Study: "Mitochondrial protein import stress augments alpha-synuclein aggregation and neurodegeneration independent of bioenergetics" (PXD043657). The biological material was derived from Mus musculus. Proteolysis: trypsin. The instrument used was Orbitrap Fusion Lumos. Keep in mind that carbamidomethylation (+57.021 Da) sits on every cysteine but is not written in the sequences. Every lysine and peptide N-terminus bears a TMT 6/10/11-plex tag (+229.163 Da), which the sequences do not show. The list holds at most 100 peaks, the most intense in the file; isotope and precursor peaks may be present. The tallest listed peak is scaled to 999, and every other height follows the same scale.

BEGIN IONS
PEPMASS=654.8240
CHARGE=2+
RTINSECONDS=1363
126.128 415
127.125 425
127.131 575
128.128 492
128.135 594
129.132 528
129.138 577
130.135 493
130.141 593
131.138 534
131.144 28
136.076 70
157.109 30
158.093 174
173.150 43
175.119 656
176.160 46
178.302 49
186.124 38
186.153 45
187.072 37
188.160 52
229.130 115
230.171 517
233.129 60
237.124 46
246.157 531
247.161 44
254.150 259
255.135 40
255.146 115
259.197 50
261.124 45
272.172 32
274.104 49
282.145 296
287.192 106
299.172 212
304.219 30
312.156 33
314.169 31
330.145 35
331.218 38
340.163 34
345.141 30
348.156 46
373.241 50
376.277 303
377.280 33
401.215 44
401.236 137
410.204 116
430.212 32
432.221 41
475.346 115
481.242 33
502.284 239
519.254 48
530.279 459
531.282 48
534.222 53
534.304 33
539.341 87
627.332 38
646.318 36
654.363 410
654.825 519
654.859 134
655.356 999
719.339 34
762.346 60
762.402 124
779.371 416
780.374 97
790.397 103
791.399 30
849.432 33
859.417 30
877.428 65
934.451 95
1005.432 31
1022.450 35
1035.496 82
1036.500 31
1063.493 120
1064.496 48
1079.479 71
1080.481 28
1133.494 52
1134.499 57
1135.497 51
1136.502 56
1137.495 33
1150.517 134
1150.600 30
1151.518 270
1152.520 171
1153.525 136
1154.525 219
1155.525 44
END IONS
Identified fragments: 175.119 (y1 +R), 246.157 (y2 +A), 432.221 (y4 +GE), 519.254 (y5 +S), 779.371 (y7 +PY), 1022.450 (y9 +NE), 287.192 (b1 +G), 401.236 (b2 +N), 530.279 (b3 +E), 627.332 (b4 +P), 790.397 (b5 +Y), 877.428 (b6 +S), 934.451 (b7 +G), 1063.493 (b8 +E), 157.109 (y1-H2O), 158.093 (y1-NH3), 229.130 (y2-NH3), 762.346 (y7-NH3), 1005.432 (y9-NH3), 859.417 (b6-H2O), 259.197 (a1), 373.241 (a2), 502.284 (a3), 762.402 (a5), 849.432 (a6), 1035.496 (a8), 654.825 (precursor++), 187.072 (internal GE), 233.129 (internal PY-CO), 261.124 (internal PY), 274.104 (internal SGE), 330.145 (internal PYS-H2O), 345.141 (internal SGEA), 348.156 (internal PYS), 534.222 (internal PYSGE), 136.076 (imm Y), 230.171 (tag ion), 126.128 (reporter), 127.125 (reporter), 127.131 (reporter), 128.128 (reporter), 128.135 (reporter), 129.132 (reporter), 129.138 (reporter), 130.135 (reporter), 130.141 (reporter), 131.138 (reporter), 131.144 (reporter), 247.161 (y2 M+1), 531.282 (b3 M+1), 780.374 (y7 M+1), 791.399 (b5 M+1), 1036.500 (a8 M+1), 1064.496 (b8 M+1)
ID: GNEPYSGEAR 0.99
Formula: C52[13C]4H86N15[15N]O20 | Calculated mass: 1307.6309 Da | Intensity explained: 68% | Bond coverage: 9 of 9 | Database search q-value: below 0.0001 | Source protein: Rho GTPase-activating protein 23 (Arhgap23, Q69ZH9) | Position in protein: 171-180 | Species: Mus musculus | Order not fixed by the main ion series: none